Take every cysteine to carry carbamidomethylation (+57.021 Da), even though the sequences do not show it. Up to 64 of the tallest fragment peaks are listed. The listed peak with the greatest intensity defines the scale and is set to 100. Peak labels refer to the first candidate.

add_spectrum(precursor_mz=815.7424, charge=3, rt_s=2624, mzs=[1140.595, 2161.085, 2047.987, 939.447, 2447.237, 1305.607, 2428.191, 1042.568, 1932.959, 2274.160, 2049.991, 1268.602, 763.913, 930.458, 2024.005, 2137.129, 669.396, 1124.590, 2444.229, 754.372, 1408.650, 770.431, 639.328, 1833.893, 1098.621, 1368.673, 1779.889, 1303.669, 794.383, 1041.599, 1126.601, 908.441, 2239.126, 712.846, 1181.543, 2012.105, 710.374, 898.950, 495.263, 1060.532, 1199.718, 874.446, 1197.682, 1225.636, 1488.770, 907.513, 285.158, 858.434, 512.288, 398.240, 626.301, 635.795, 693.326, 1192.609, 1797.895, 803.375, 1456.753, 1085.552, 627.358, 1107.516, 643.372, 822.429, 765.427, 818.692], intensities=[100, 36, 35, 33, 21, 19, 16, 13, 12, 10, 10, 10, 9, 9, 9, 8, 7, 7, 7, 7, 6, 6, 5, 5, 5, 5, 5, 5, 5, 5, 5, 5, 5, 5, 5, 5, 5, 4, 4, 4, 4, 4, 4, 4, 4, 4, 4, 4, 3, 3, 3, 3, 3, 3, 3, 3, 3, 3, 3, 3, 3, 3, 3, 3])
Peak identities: 285.158 -> b3+ | 398.240 -> b4+ | 495.263 -> b5-NH3+ | 512.288 -> b5+ | 693.326 -> b13-NH3++ | 710.374 -> y6+ | 908.441 -> y16-NH3++ | 930.458 -> y8+ | 1085.552 -> b20++ | 1124.590 -> b11-H2O+ | 1140.595 -> y10+ | 1303.669 -> y11+ | 2047.987 -> y18+ | 2161.085 -> y19+ | 2274.160 -> y20+
Possible identities: {"GNIINTTDKANYPLGYFSLSEK": "90%"}
Molecular formula: C110H169N27O36; Monoisotopic mass: 2444.2224 Da; Precursor mass error: -6.9 ppm; Bonds covered: 9 of 21; Precursor neutral mass: 2444.205 Da; Order not shown by the fragments: G1-N2, T6-N11, P13-L14, G15-Y16, F17-S20, E21-K22

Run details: The origin of the sample is Flavobacterium johnsoniae. Digestion protease: trypsin. The instrument used was timsTOF Pro.